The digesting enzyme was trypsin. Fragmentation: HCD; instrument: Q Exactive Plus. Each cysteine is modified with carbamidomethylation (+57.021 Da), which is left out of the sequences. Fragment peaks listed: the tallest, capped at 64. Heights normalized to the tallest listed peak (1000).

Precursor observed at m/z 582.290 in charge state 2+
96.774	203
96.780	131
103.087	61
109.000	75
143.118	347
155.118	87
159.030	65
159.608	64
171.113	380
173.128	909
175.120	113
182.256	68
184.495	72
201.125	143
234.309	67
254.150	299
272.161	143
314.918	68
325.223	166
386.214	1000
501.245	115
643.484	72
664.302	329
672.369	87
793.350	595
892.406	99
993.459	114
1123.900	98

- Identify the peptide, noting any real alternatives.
  1) VATVEYDPNR, probability 0.99

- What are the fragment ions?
  143.118: a(2)
171.113: b(2)
173.128: internal-TV-CO
175.120: y(1)
201.125: internal-TV
254.150: b(3)-H2O
272.161: b(3)
386.214: y(3)
501.245: y(4)
664.302: y(5)
793.350: y(6)
892.406: y(7)
993.459: y(8)